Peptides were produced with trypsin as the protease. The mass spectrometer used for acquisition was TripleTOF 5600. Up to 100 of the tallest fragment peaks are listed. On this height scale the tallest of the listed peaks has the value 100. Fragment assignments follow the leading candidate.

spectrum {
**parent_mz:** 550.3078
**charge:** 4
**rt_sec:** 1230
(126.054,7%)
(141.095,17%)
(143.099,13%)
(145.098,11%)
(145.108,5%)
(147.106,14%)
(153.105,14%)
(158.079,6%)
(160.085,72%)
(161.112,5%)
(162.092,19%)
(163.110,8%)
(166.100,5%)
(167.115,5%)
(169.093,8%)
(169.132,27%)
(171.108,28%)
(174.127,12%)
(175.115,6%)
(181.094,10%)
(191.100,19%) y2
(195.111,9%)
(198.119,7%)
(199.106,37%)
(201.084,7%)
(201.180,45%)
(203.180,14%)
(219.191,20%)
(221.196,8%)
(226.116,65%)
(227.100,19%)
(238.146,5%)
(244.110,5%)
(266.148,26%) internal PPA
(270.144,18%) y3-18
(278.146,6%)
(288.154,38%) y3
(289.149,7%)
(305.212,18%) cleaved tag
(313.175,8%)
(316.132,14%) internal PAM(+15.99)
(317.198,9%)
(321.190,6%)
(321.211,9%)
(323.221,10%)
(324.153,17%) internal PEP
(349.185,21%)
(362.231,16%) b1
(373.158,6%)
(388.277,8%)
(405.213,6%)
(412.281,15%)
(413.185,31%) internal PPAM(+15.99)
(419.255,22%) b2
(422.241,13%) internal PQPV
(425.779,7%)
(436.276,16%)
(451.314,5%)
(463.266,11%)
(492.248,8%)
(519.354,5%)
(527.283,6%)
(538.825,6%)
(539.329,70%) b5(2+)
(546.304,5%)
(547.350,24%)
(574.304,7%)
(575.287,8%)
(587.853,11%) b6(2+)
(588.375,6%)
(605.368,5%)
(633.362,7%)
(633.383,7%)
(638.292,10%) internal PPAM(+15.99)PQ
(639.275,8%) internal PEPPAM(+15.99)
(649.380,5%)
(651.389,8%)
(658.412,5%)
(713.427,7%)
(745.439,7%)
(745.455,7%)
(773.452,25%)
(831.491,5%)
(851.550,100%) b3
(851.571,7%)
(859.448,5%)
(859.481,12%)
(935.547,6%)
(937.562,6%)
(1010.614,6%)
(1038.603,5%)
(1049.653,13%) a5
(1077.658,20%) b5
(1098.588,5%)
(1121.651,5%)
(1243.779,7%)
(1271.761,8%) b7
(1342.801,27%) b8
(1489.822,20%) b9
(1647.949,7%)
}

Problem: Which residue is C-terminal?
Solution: Residue: alanine (A).

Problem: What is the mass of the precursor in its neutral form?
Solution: Taking the proton mass 1.00728 off the m/z and then multiplying by 4 gives 2197.202 Da.

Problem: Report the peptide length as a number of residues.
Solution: 16 residues long.

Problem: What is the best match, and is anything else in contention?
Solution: (+304.21)-GGK(+304.21)PEPPAM(+15.99)PQPVPTA
Reliability: 0.99
Runners-up: nothing close

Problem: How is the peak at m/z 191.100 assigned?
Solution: m/z 191.100 is due to y2, that is, the last 2 residues (TA), charge 1+.

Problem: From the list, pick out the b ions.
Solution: b1, b2, b3, b5, b6, b7, b8 and b9.

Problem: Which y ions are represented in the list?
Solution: y2 and y3.